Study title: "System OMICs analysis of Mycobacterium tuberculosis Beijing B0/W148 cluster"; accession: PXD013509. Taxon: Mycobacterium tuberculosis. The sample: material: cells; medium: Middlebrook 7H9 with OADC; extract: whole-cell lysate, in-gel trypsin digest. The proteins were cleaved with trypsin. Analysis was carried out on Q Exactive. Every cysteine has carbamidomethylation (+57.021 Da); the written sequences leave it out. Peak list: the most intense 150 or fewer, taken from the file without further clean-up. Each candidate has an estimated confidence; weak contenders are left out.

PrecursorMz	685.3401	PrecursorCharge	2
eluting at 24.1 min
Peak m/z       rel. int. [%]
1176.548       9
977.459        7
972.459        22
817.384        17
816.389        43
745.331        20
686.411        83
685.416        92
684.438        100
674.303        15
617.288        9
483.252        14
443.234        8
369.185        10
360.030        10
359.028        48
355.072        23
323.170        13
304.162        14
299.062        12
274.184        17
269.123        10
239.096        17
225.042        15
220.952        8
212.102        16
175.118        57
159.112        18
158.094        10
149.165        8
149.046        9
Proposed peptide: SVPNGVAAGSPEER
Chance of being right: 0.90
Modifications: none; Calculated mass: 1368.6634 Da; Precursor error: +1.7 ppm; Cleavages seen: 7 of 13; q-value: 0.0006; Protein match: Phenolphthiocerol/phthiocerol polyketide synthase subunit E (ppsE, P9WQE1); Protein's organism: Mycobacterium tuberculosis; Measured neutral mass: 1368.666 Da; Residues whose order the peaks leave open: S1-N4, G5-V6, S10-E12
Annotated peaks:
| m/z | ion |
|---|---|
| 158.094 | y1-NH3 |
| 159.112 | a2 |
| 175.118 | y1 |
| 212.102 | int PN |
| 269.123 | int PNG |
| 304.162 | y2 |
| 617.288 | y5 |
| 674.303 | y6 |
| 745.331 | y7 |
| 816.389 | y8 |
| 972.459 | y10 |